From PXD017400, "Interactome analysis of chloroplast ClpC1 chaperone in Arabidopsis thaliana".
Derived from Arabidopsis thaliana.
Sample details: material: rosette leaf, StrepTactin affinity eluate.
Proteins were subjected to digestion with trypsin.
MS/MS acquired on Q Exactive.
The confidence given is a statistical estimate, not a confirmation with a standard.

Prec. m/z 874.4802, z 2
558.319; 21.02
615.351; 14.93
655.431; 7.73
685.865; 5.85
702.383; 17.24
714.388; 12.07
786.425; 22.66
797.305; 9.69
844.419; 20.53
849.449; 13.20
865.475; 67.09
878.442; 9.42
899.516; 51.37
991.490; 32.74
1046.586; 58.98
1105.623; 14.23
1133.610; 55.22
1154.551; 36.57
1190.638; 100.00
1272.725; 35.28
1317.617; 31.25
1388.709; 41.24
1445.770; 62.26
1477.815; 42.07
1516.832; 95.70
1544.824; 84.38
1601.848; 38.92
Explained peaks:
  558.32 y6
  615.35 y7 +G
  702.38 y8 +S
  849.45 y9 +F
  1477.82 y15
  786.43 b7
  899.52 b8 +I
  1046.59 b9 +F
  1133.61 b10 +S
  1190.64 b11 +G
  1445.77 b14 +PTG
  1544.82 b15 +V
  1601.85 b16 +G
  685.87 b13-H2O^2+
  714.39 b14-H2O^2+
  1105.62 a10
  1516.83 a15
  865.48 p-H2O^2+
Proposed peptides:
- NRPIASFIFSGPTGVGK (99%)
PTMs: none | Molecular formula: C80H126N22O22 | Share of listed intensity explained: 78% | Backbone bonds with an ion: 9 of 16 | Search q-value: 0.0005 | Specificity: one end was not made by the enzyme